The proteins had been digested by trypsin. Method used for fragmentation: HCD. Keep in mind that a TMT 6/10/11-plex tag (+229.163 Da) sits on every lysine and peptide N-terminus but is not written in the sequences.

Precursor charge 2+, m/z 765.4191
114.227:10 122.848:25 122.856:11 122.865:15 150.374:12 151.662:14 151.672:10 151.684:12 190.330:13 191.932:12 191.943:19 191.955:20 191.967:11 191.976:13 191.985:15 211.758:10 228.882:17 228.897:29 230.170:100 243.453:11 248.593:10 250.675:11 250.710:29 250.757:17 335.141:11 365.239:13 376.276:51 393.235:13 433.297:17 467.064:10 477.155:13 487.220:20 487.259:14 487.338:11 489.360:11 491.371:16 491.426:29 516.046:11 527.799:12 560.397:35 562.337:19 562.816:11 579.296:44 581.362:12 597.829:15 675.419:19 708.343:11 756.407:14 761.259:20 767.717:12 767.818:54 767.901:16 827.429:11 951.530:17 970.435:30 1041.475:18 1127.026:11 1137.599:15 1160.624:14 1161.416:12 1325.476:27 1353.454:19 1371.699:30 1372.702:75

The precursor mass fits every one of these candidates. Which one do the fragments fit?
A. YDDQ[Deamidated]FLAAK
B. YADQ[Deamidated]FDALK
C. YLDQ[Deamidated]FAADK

The answer is B.

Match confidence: very strong, 99%
Ion assignments: 230.170 = intact tag; 365.239 = a1; 376.276 = y1; 393.235 = b1; 489.360 = y2; 560.397 = y3; 579.296 = b3; 675.419 = y4; 708.343 = b4; 756.407 = precursor-H2O(2+); 951.530 = y6; 970.435 = b6; 1041.475 = b7; 1137.599 = y8